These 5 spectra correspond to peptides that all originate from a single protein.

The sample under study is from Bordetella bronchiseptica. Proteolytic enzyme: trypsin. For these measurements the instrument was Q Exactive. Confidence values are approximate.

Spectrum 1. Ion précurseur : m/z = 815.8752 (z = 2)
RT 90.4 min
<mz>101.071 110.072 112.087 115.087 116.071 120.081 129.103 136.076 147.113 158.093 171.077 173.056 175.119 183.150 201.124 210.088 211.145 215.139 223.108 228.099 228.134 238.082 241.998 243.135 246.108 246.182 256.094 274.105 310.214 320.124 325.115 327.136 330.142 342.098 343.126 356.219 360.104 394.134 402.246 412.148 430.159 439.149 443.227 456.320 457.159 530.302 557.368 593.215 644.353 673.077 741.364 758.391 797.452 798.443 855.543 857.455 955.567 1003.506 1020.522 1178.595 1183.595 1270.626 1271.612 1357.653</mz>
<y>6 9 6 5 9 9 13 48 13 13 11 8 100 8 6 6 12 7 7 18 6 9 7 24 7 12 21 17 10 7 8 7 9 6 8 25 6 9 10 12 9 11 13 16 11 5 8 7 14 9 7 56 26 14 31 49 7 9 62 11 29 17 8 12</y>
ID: DGTSSYYVNNQQVR (confidence 0.99)
Annotation: y1 175.119; y3 402.246; y4 530.302; y5 644.353; y6 758.391; y7 857.455; y8 1020.522; y9 1183.595; y10 1270.626; y11 1357.653; b2 173.056; b3 274.105; y1-NH3 158.093; y6-NH3 741.364; y8-NH3 1003.506; b3-H2O 256.094; b4-H2O 343.126; b5-H2O 430.159; b6-H2O 593.215; a3 246.108; int. QV 228.134; int. YY 327.136; Imm-Q 101.071; Imm-R-NH3 112.087; Imm-Y 136.076

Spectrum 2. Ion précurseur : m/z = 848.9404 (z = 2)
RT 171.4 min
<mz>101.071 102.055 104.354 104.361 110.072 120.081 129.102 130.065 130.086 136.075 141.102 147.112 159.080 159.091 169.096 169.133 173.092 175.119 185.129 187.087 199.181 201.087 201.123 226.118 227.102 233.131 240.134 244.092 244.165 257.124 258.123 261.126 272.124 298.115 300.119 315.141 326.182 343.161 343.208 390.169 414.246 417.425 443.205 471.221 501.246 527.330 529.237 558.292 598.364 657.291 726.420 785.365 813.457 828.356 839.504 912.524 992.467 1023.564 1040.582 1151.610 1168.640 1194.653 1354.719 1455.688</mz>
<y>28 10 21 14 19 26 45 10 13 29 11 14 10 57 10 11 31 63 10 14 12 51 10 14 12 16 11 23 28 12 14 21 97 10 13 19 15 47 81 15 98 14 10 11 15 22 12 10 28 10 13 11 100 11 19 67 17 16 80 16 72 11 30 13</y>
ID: AEAAWQQVSQAIAPAR (confidence 0.99)
Annotation: y1 175.119; y3 343.208; y4 414.246; y5 527.330; y6 598.364; y7 726.420; y8 813.457; y9 912.524; y10 1040.582; y11 1168.640; y12 1354.719; b2 201.087; b3 272.124; b4 343.161; b5 529.237; b6 657.291; b7 785.365; y3-NH3 326.182; y10-NH3 1023.564; y11-NH3 1151.610; a2 173.092; a5 501.246; int. AP-CO 141.102; int. AP 169.096; int. AI 185.129; int. APA 240.134; int. QQ 257.124; int. AW 258.123; int. WQQ 443.205; Imm-Q 101.071; Imm-E 102.055; Imm-W 159.091

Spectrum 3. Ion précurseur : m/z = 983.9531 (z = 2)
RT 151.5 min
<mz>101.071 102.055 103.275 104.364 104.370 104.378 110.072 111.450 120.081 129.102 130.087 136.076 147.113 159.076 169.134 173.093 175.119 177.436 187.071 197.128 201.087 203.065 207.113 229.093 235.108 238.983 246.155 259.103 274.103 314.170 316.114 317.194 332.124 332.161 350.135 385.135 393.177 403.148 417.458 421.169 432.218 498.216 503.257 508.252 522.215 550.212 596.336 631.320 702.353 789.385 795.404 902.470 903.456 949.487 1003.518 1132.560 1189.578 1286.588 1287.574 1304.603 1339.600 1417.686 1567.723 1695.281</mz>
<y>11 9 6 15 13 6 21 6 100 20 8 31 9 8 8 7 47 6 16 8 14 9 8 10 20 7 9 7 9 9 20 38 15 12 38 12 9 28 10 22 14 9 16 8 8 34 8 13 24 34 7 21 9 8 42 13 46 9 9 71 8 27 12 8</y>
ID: FSDAEIDGETLSAQADAAR (confidence 0.99)
Annotation: y1 175.119; y2 246.155; y3 317.194; y4 432.218; y5 503.257; y6 631.320; y7 702.353; y8 789.385; y9 902.470; y10 1003.518; y11 1132.560; y12 1189.578; y13 1304.603; y14 1417.686; b2 235.108; b3 350.135; b4 421.169; b5 550.212; y13-H2O 1286.588; y13-NH3 1287.574; b3-H2O 332.124; a2 207.113; a4 393.177; int. SA 159.076; int. AE-CO 173.093; int. DA 187.071; int. AE 201.087; int. SD 203.065; int. SDA 274.103; int. AEI 314.170; int. DAE 316.114; int. SDAE 403.148; Imm-Q 101.071; Imm-E 102.055; Imm-F 120.081

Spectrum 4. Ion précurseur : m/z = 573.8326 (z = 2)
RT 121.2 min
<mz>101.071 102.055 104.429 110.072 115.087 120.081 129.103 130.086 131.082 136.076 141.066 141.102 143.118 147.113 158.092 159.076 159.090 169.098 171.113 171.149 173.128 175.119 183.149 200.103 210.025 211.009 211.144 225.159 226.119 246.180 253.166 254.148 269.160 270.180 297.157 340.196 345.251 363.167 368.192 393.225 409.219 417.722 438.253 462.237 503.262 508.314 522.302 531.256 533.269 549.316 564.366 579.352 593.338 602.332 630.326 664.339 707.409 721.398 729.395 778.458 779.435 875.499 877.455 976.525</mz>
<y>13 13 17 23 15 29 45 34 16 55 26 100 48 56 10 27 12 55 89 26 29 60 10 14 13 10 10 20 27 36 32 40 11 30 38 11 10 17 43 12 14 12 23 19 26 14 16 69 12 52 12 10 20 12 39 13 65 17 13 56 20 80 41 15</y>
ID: ASLPAGAAYVVK (confidence 0.99)
Annotation: y1 147.113; y2 246.180; y3 345.251; y4 508.314; y5 579.352; y7 707.409; y9 875.499; y9(2+) 438.253; b2 159.076; y1-H2O 129.103; y1-NH3 130.086; b2-H2O 141.066; b3-H2O 254.148; a2 131.082; int. AGA 200.103; int. PAG 226.119; int. PAGA 297.157; int. GAAY 363.167; int. PAGAA 368.192; int. PAGAAY 531.256; Imm-Y 136.076

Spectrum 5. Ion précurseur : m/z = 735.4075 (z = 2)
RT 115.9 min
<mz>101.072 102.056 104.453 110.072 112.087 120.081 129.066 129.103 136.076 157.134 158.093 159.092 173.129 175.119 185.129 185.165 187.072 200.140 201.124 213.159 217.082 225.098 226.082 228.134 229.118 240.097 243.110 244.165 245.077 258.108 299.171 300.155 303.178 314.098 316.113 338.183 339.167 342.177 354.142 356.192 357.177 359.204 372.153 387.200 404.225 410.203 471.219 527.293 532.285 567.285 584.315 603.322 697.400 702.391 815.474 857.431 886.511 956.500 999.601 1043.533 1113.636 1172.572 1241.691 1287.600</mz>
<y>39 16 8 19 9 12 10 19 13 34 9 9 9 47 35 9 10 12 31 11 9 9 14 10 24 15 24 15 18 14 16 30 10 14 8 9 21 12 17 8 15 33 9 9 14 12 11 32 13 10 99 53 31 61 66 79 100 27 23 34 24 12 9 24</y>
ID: VEQNLALVAQTQR (confidence 0.99)
Annotation: y1 175.119; y2 303.178; y3 404.225; y4 532.285; y5 603.322; y6 702.391; y7 815.474; y8 886.511; y9 999.601; y10 1113.636; y11 1241.691; b2 229.118; b3 357.177; b4 471.219; y1-NH3 158.093; y3-NH3 387.200; b3-H2O 339.167; b5-NH3 567.285; a2 201.124; int. LV-CO 185.165; int. NL-CO 200.140; int. LV 213.159; int. NL 228.134; int. EQ-H2O 240.097; int. QN 243.110; int. EQ 258.108; int. NLA 299.171; int. EQN-H2O 354.142; int. QNL 356.192; int. EQN 372.153; Imm-Q 101.072; Imm-E 102.056; Imm-R-NH3 112.087
Probable second peptide in the scan: LADESVC(+57.02)IGPAPSR (2+, m/z 736.36): b2 185.129; b3 300.155; y3 359.204; y5 527.293; y6 584.315; y7 697.400; y8 857.431; y9 956.500; y10 1043.533; y11 1172.572; y12 1287.600

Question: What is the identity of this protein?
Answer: Chromosome partition protein Smc (smc, A0ABR4RM07).

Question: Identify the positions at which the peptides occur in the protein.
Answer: DGTSSYYVNNQQVR (161-174), VEQNLALVAQTQR (445-457), ASLPAGAAYVVK (677-688), AEAAWQQVSQAIAPAR (741-756), FSDAEIDGETLSAQADAAR (829-847).

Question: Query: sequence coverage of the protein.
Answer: 6% of the protein: 74 of 1226 residues.